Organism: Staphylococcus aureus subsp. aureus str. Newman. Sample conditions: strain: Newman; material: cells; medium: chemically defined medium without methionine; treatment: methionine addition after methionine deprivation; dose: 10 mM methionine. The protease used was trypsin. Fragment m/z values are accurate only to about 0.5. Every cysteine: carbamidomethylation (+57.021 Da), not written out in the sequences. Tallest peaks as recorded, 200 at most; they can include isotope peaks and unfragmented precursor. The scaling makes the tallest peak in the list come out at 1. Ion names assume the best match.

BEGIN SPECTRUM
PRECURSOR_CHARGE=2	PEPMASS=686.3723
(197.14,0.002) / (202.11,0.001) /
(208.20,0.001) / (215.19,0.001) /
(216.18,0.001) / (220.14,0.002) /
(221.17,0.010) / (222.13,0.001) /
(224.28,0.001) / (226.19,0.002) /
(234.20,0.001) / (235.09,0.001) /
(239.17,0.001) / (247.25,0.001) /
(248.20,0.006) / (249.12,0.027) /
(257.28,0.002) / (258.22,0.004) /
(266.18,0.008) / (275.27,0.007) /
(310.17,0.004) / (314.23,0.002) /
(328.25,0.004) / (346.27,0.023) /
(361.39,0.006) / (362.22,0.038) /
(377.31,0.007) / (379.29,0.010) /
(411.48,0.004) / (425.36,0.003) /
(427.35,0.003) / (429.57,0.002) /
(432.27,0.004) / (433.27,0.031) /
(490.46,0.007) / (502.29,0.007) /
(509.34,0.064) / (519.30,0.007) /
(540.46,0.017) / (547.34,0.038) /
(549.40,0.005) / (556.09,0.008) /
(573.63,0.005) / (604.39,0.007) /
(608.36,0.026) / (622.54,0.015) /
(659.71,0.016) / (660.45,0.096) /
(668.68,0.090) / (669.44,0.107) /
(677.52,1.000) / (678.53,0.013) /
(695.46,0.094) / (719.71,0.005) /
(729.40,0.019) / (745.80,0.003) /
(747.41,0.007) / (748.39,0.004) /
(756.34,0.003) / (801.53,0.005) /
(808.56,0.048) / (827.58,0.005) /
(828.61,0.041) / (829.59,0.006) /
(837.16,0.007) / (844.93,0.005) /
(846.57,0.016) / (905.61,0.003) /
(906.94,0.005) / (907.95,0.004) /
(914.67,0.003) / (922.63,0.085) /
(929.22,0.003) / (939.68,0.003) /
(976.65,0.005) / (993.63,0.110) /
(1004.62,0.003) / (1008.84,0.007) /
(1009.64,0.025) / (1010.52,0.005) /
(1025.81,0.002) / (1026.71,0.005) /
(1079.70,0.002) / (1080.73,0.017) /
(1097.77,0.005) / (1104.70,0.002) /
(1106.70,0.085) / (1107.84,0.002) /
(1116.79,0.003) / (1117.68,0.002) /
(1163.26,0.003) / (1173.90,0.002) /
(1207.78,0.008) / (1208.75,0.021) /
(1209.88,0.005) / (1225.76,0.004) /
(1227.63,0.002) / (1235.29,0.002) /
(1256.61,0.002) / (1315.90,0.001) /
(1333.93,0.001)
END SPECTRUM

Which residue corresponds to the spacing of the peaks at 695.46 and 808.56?
The gap is 113.10, which matches leucine or isoleucine (L/I), residue mass 113.08.

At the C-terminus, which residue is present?
That is lysine (K).

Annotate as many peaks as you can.
y(3) at 346.27; y(4) at 509.34; y(5) at 608.36; y(6) at 695.46; y(7) at 808.56; y(8) at 922.63; y(9) at 993.63; y(10) at 1106.70; b(2)-NH3 at 249.12; b(3)-NH3 at 362.22; b(4)-NH3 at 433.27; b(5)-NH3 at 547.34; b(6)-NH3 at 660.45; b(9)-NH3 at 1009.64; b(11)-NH3 at 1208.75; precursor-H2O^2 at 677.52; b(9)-NH3 isotope at 1010.52; y(10) isotope at 1107.84; b(11)-NH3 isotope at 1209.88

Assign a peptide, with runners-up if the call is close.
QHIANLSVYAQK
Match probability: 0.99

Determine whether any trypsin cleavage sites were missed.
No, none.

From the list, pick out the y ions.
y3, y4, y5, y6, y7, y8, y9 and y10.